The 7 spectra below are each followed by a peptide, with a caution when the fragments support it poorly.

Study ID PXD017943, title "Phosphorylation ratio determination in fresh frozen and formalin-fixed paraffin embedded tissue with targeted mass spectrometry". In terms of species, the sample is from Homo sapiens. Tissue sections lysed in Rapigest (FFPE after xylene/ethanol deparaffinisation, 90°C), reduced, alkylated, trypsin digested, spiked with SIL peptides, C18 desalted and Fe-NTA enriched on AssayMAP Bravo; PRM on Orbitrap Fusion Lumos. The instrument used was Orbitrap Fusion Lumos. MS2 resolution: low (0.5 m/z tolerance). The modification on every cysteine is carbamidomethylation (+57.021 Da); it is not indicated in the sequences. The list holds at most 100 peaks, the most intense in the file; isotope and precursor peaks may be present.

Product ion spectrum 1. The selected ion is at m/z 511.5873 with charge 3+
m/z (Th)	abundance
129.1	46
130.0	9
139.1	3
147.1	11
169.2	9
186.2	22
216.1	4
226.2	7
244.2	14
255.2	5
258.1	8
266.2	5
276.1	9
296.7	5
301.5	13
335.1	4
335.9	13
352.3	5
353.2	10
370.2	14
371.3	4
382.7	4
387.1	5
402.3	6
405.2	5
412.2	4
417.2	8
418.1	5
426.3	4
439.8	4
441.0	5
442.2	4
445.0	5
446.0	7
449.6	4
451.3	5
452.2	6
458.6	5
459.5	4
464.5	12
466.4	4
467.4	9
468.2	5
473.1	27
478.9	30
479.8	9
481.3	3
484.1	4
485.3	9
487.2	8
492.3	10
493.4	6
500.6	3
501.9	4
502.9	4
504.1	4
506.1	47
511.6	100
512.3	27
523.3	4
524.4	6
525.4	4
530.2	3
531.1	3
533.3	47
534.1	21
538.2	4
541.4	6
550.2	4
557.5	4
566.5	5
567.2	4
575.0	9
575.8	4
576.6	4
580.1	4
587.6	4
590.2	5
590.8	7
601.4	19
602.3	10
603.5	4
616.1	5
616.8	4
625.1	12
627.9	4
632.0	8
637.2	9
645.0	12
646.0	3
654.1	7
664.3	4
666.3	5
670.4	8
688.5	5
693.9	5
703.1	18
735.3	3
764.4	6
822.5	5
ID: KGTT[Phospho]PPRSPEASPK (70%) / KGT[Phospho]TPPRSPEASPK (25%)
Too few site-determining ions to place the modification firmly.
From protein: Junctophilin-1 (JPH1, Q9HDC5); Species: Homo sapiens
Fragment matches for the leading candidate: 129.1 [y1-H2O], 147.1 [y1], 186.2 [b2], 244.2 [y2], 370.2 [b4-H3PO4], 371.3 [b4-H3PO4 13C], 402.3 [y4], 467.4 [b5-H3PO4], 478.9 [p-H3PO4+++], 501.9 [b9++], 533.3 [y10++], 566.5 [b10++], 703.1 [y13++]

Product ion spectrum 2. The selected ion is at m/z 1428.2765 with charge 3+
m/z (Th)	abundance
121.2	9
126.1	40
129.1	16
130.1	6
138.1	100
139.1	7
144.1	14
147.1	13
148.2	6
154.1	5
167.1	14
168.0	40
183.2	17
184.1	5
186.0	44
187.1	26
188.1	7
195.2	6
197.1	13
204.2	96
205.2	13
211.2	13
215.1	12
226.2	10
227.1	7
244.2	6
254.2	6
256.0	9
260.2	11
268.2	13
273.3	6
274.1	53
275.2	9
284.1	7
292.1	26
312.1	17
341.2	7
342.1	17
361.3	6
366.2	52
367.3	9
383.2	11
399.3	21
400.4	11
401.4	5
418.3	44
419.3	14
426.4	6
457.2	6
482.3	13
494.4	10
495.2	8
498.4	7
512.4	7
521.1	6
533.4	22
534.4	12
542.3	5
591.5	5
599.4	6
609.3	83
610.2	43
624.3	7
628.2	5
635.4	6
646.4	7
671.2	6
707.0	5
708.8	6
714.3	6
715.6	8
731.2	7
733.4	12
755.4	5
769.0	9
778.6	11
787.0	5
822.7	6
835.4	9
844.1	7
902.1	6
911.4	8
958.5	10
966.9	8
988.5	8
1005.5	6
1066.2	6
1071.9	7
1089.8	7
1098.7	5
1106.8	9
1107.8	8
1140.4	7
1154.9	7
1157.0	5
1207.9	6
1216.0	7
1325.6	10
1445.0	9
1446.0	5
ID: unknown

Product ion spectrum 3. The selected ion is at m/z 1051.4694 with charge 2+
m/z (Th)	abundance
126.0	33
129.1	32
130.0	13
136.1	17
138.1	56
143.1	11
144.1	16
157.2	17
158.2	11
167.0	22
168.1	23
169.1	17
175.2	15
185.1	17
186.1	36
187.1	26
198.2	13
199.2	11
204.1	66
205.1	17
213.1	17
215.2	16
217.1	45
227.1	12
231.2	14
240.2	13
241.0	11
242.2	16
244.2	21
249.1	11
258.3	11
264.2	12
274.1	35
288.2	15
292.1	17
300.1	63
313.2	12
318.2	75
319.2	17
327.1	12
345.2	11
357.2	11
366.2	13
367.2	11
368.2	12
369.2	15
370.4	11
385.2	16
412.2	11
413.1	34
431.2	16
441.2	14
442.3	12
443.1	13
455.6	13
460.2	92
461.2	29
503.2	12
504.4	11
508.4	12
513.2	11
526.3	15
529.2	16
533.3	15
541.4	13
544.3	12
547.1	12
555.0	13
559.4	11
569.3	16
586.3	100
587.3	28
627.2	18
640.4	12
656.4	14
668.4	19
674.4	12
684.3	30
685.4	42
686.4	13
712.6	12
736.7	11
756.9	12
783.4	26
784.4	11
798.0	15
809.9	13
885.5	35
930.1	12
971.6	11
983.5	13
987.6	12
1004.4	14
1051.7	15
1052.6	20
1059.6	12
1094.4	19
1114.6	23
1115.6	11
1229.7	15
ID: SETIQDTDTQSLVGS[Phospho]PSTR (85%) / SETIQDTDTQSLVGSPST[Phospho]R (5%) / SETIQDTDTQSLVGSPS[Phospho]TR (5%)
Too few site-determining ions to place the modification firmly.
Bond coverage: 11 of 18; From protein: Rho guanine nucleotide exchange factor 12 (ARHGEF12, Q9NZN5); Species: Homo sapiens
Fragment matches for the leading candidate: 157.2 [y1-H2O], 175.2 [y1], 217.1 [b2], 300.1 [b3-H2O], 318.2 [b3], 413.1 [b4-H2O], 431.2 [b4], 460.2 [y4], 461.2 [y4 13C], 541.4 [b5-H2O], 559.4 [b5], 586.3 [y6-H3PO4], 587.3 [y6-H3PO4 13C], 627.2 [y5], 656.4 [b6-H2O], 674.4 [b6], 684.3 [y6], 685.4 [y7-H3PO4], 686.4 [y7-H3PO4 13C], 783.4 [y7], 784.4 [y7 13C], 885.5 [y9-H3PO4], 983.5 [y9], 1114.6 [y11-H3PO4], 1115.6 [y11-H3PO4 13C], 1229.7 [y12-H3PO4]

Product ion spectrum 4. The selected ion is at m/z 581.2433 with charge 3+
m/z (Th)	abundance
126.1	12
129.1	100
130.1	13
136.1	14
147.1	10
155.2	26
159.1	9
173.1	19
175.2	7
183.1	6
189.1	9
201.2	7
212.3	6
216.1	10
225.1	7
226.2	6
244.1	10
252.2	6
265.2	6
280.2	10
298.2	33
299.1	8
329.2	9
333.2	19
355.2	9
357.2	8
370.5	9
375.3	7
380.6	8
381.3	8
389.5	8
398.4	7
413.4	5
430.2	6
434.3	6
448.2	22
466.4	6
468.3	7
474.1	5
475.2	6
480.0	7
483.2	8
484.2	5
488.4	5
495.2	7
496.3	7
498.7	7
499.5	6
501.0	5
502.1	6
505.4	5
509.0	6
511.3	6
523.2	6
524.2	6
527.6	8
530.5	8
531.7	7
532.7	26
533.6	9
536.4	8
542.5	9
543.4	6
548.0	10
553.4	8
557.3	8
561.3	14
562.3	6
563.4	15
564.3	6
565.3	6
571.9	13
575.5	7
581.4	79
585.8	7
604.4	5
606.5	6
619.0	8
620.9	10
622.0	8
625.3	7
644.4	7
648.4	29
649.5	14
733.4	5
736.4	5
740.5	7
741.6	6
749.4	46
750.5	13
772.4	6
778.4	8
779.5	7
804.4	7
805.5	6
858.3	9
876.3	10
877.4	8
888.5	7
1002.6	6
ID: SRT[Phospho]AS[Phospho]GSSVTSLDGTR (30%) / S[Phospho]RTAS[Phospho]GSSVTSLDGTR (20%) / SRT[Phospho]ASGS[Phospho]SVTSLDGTR (15%) / S[Phospho]RTASGS[Phospho]SVTSLDGTR (10%)
Too few site-determining ions to place the modification firmly.
Fragment matches for the leading candidate: 175.2 [y1], 216.1 [a2], 244.1 [b2], 333.2 [y3], 355.2 [b7-H3PO4++], 430.2 [y4-H2O], 448.2 [y4], 496.3 [b4], 498.7 [b10-H3PO4++], 542.5 [b11-H3PO4++], 548.0 [b10++], 561.3 [y5], 562.3 [y5 13C], 565.3 [b5-H3PO4], 648.4 [y6], 649.5 [y6 13C], 749.4 [y7], 750.5 [y7 13C]

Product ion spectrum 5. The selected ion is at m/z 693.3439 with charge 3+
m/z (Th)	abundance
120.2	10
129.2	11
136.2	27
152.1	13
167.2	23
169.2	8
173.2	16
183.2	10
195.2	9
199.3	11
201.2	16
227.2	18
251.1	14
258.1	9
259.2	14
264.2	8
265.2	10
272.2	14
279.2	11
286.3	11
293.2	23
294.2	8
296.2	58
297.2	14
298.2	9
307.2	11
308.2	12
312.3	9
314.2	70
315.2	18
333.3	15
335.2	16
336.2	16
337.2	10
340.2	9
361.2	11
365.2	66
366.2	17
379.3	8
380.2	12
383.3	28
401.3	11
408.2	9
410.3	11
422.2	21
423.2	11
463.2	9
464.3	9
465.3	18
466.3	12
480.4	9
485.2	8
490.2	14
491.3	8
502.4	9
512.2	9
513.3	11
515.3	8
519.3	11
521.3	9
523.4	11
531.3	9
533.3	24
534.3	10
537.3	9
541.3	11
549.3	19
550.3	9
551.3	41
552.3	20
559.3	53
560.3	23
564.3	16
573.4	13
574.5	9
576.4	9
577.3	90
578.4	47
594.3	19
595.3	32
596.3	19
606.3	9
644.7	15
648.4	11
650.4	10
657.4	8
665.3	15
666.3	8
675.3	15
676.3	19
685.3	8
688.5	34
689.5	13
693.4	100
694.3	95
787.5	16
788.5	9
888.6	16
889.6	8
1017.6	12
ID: unidentified

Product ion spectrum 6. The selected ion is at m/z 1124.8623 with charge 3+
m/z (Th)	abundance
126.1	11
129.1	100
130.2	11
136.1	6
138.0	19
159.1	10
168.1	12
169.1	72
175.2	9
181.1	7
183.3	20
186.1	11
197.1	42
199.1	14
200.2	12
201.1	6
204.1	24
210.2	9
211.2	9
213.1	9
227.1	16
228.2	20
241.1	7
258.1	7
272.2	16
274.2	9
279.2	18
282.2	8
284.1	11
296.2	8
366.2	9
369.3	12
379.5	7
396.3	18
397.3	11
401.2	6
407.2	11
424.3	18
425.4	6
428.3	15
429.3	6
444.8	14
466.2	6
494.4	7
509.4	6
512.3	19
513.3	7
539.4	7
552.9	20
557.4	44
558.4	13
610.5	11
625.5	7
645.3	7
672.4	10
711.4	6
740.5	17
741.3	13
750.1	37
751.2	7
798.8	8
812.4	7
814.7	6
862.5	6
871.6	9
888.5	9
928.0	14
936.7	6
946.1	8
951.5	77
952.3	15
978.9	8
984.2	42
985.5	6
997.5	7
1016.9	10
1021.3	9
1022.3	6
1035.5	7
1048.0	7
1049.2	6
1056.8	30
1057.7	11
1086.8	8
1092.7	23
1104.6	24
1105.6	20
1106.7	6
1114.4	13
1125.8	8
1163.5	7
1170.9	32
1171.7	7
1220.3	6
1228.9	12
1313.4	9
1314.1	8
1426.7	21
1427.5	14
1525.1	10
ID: KVPVPEGLDLDAWINEPLS[Phospho]DSESEDERPR (95%)
Bond coverage: 14 of 28; From protein: AP-3 complex subunit delta-1 (AP3D1, O14617); Species: Homo sapiens
Fragment matches: 159.1 [immonium W], 175.2 [y1], 210.2 [b2-H2O], 211.2 [b2-NH3], 213.1 [b4++], 228.2 [b2], 272.2 [y2], 279.2 [y4++], 396.3 [a4], 401.2 [y6++], 407.2 [b4-NH3], 424.3 [b4], 425.4 [b4 13C], 428.3 [y3], 429.3 [y3 13C], 444.8 [y7++], 509.4 [y8++], 539.4 [y4-H2O], 552.9 [y9++], 557.4 [y4], 558.4 [y4 13C], 610.5 [y10++], 672.4 [y5], 750.1 [y13-H3PO4++], 814.7 [y14-H3PO4++], 871.6 [y15-H3PO4++], 888.5 [y7], 928.0 [y16-H3PO4++], 951.5 [y24+++], 984.2 [y25+++ or y26-H3PO4+++], 1104.6 [y9], 1170.9 [y20-H3PO4++], 1313.4 [y23-H3PO4++], 1426.7 [y24++], 1525.1 [y26++]

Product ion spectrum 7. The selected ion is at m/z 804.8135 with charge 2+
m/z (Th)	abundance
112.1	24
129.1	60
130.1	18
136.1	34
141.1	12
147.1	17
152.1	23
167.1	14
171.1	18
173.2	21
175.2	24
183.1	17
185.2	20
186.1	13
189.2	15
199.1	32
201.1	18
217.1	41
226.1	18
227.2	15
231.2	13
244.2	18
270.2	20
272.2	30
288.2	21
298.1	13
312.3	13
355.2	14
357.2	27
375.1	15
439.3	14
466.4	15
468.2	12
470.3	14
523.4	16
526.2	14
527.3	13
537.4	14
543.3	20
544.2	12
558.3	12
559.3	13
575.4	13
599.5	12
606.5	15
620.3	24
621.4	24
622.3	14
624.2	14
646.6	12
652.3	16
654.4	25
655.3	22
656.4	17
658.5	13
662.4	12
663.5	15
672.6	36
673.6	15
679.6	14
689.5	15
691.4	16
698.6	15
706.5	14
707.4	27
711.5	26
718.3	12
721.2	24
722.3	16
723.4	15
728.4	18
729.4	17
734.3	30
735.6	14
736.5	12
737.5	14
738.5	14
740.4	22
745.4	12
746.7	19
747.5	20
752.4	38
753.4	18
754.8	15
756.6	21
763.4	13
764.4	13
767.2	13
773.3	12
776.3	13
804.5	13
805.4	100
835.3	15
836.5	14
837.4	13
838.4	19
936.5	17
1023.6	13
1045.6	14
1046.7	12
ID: DTASLSTT[Phospho]PSES[Phospho]PR (80%) / DTASLST[Phospho]TPSES[Phospho]PR (10%) / DTASLS[Phospho]TTPSES[Phospho]PR (10%)
Too few site-determining ions to place the modification firmly.
From protein: Gephyrin (GPHN, Q9NQX3); Species: Homo sapiens
Fragment matches for the leading candidate: 175.2 [y1], 189.2 [a2], 199.1 [b2-H2O], 217.1 [b2], 270.2 [b3-H2O], 272.2 [y2], 288.2 [b3], 357.2 [b4-H2O], 375.1 [b4], 439.3 [y3], 470.3 [y4-H3PO4 or b5-H2O], 575.4 [b6], 654.4 [y6-H3PO4], 655.3 [y5], 747.5 [y13++], 752.4 [y6], 753.4 [y6 13C], 835.3 [y7-H3PO4], 936.5 [y8-H3PO4]